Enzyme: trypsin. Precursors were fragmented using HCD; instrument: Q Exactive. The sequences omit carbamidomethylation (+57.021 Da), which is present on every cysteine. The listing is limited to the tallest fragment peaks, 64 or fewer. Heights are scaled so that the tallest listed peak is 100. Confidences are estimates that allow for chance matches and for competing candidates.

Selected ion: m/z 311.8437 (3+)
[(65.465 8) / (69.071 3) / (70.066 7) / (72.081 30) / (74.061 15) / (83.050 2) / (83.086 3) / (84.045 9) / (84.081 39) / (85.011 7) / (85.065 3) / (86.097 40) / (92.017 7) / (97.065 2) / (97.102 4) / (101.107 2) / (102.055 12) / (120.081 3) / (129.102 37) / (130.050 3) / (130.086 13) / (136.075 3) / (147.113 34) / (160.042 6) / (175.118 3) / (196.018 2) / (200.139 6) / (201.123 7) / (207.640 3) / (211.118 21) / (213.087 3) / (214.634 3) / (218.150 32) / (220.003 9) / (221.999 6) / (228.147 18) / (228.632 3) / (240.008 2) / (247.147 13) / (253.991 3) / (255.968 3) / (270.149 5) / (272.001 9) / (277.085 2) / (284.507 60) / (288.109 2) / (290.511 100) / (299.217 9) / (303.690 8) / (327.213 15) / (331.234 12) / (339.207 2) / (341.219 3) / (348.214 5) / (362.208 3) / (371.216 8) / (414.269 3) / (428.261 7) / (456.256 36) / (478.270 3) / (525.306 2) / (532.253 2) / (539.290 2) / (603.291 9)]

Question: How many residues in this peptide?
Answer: Its length is 8 residues.

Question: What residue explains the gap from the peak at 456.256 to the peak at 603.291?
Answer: With a residue mass of 147.035, methionine (M) with oxidation matches the gap of 147.035.

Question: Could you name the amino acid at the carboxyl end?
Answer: Lysine, K.

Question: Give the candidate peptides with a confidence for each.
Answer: {"ARVEM[Oxidation]LAK": "almost certain"}

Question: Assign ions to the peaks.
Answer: 147.113 is y1 +K, 74.061 is y1^2+, 218.150 is y2 +A, 331.234 is y3 +L, 478.270 is y4 +M[Oxidation], 228.147 is b2 +AR, 327.213 is b3 +V, 456.256 is b4 +E, 228.632 is b4^2+, 603.291 is b5 +M[Oxidation], 129.102 is y1-18, 130.086 is y1-17, 200.139 is y2-18, 201.123 is y2-17, 414.269 is y4-64, 211.118 is b2-17, 539.290 is b5-64, 299.217 is a3, 428.261 is a4, 290.511 is p-64^3+, 277.085 is internal EM[Oxidation], 532.253 is internal RVEM[Oxidation], 72.081 is V immonium, 84.045 is E-18 immonium, 84.081 is K-17 immonium, 86.097 is L/I immonium, 101.107 is K immonium, 102.055 is E immonium

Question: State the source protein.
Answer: Isoform B1e16 of Troponin T, fast skeletal muscle (Tnnt3, Q9QZ47-7), residues 229 to 236.

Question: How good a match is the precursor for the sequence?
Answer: The calculated value is m/z 311.8444, and the resulting error is -2.2 ppm.